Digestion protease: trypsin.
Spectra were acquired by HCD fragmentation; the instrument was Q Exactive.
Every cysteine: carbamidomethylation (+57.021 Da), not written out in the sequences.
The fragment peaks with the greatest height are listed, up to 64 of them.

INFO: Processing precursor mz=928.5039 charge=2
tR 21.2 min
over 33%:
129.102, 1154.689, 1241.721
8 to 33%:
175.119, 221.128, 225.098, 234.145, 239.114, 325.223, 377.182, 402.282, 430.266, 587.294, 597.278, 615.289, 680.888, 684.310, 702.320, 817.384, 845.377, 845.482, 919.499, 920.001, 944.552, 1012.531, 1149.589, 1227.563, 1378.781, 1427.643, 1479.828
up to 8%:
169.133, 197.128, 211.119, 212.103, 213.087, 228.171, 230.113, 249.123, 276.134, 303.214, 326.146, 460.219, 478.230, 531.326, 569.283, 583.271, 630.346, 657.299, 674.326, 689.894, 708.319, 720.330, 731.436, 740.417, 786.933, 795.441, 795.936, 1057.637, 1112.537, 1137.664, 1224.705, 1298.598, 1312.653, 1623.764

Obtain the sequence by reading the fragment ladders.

The 2+ precursor at m/z 928.5039 corresponds to a neutral mass of 1854.993 Da.

We read the y series from the C-terminus, starting from water plus a proton (19.018):
y1 175.119: +156.101 = R
y2 303.214: +128.095 = K
y3 402.282: +99.068 = V
y4 531.326: +129.044 = E
y6 731.436: +200.110 = perhaps L/I + S, or T + V (order unknown)
y7 845.482: +114.046 = N
y8 944.552: +99.070 = V
y9 1057.637: +113.085 = L/I
y10 1154.689: +97.052 = P
y11 1241.721: +87.032 = S
y12 1378.781: +137.060 = H
y13 1479.828: +101.047 = T
What remains between the final y ion and the whole peptide (MH+)? 376.17 = unidentified residues

For the b series, read from the N-terminus and start from a proton (1.007):
b2 249.123: +248.116 = perhaps F + T (order unknown)
b3 377.182: +128.059 = Q
b4 478.230: +101.048 = T
b5 615.289: +137.059 = H
b6 702.320: +87.031 = S

Result: <gap 248.116>QTHSPLVN<gap 200.110>EVKR, incomplete where a mass is shown. Leu and Ile weigh the same, so both are written L.

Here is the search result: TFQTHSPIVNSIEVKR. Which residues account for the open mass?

TF weighs 248.116, for the gap of 248.116.
SI weighs 200.116, for the gap of 200.110.
The peptide's calculated mass is 1854.995 Da.

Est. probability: 99%
Fragment annotation: 175.12 y1 | 303.21 y2 | 402.28 y3 | 531.33 y4 | 731.44 y6 | 845.48 y7 | 944.55 y8 | 1057.64 y9 | 1154.69 y10 | 1241.72 y11 | 1378.78 y12 | 689.89 y12²⁺ | 1479.83 y13 | 740.42 y13²⁺ | 249.12 b2 | 377.18 b3 | 478.23 b4 | 615.29 b5 | 702.32 b6 | 1137.66 y10-NH3 | 1224.71 y11-NH3 | 680.89 y12-H2O²⁺ | 795.44 y14-H2O²⁺ | 795.94 y14-NH3²⁺ | 460.22 b4-H2O | 597.28 b5-H2O | 684.31 b6-H2O | 221.13 a2 | 587.29 a5 | 674.33 a6 | 919.50 prec-H2O²⁺ | 211.12 TH-CO internal | 212.10 QT-H2O internal | 225.10 HS internal | 228.17 VK internal | 230.11 QT internal | 239.11 TH internal | 276.13 FQ internal | 326.15 THS internal | 920.00 prec-H2O²⁺+i